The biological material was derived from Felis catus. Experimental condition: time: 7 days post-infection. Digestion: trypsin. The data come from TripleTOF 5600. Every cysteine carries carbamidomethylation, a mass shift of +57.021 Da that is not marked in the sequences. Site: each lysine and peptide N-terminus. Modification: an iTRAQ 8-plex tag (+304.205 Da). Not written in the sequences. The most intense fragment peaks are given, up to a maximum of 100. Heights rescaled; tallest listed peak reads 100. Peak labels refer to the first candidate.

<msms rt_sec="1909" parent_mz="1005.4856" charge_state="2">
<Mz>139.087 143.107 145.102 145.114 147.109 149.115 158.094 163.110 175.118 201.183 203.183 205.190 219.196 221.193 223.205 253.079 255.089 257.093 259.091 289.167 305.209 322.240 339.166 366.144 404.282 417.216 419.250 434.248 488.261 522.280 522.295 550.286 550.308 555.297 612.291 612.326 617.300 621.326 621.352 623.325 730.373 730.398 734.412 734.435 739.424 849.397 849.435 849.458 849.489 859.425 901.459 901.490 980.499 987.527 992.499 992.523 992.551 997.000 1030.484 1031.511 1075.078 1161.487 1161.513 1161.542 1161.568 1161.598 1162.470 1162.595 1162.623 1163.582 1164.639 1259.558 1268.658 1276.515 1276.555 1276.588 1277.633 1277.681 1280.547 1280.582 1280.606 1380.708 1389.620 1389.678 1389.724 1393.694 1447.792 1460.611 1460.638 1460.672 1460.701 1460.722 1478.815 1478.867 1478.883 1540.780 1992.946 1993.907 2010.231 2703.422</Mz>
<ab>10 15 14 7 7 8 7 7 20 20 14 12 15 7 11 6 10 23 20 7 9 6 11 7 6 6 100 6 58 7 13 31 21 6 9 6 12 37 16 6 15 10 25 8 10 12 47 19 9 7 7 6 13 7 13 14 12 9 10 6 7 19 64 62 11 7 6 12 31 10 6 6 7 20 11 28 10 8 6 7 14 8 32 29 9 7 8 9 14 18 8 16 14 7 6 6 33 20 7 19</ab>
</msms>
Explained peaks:
  175.118 y1 +R
  289.167 y2 +N
  417.216 y3 +Q
  488.261 y4 +A
  617.300 y5 +E
  730.373 y6 +I
  859.425 y7 +E
  1030.484 y9 +GN
  1161.542 y10 +M
  1276.555 y11 +D
  1389.620 y12 +L
  1460.672 y13 +A
  419.250 b1 +N
  550.286 b2 +M
  621.326 b3 +A
  734.412 b4 +L
  849.435 b5 +D
  980.499 b6 +M
  1280.582 b9 +GNE
  1393.694 b10 +I
  158.094 y1-NH3
  522.295 a2
  305.209 intact tag
First choice: NMALDMGNEIEAQNR
Reliability: near certain
Runners-up: none
Modifications: only the fixed ones
Formula: C74[13C]7H136N25[15N]O29S2
Monoisotopic mass: 2008.9613 Da
Bonds covered: 13 of 14
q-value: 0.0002
Source protein: Synaptosomal-associated protein (SNAP23, A0ABI7XRW0)
Residues: 179-193
Species: Felis catus
Measured neutral mass: 2008.957 Da
Order taken from the database: G7-N8